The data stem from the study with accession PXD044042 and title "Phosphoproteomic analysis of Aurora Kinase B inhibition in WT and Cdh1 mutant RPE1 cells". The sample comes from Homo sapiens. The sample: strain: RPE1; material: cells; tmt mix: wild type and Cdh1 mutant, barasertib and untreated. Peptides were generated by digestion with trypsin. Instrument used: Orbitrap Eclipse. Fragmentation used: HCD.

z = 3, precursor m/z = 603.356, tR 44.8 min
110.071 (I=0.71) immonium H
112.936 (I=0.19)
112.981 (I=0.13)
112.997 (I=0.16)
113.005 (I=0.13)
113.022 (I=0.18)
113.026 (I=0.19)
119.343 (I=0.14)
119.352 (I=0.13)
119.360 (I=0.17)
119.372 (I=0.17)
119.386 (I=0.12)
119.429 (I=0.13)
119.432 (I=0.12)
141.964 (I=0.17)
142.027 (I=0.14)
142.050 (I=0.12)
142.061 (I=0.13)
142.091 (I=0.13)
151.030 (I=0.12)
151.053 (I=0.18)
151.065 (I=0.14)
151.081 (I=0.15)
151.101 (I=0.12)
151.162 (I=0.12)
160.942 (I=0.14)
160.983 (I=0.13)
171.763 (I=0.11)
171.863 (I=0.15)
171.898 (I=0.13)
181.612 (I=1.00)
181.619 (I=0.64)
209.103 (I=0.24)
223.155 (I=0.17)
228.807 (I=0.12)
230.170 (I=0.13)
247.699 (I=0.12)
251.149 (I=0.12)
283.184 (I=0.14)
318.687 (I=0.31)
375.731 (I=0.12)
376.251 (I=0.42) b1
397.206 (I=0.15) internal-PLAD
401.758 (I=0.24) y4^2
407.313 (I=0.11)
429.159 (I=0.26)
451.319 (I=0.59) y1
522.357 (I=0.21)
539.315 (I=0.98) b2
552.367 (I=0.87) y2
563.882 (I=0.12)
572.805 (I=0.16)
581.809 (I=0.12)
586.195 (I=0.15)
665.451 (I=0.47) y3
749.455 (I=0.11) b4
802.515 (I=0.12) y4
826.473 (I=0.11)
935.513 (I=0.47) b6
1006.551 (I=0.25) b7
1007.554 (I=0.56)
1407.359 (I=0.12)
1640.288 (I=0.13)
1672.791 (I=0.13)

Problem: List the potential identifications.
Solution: {"(tmtpro)-AYPLADAHLTK(tmtpro)": "99%"}

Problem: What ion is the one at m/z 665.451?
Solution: Ion: y3. m/z: 665.451. Corresponds to the last 3 residues (LTK), charge 1+.

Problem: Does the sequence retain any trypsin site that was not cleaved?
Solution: There are none.

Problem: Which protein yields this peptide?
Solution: NHP2-like protein 1 (SNU13, P55769), residues 10 to 20.

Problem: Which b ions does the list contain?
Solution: b1, b2, b4, b6 and b7.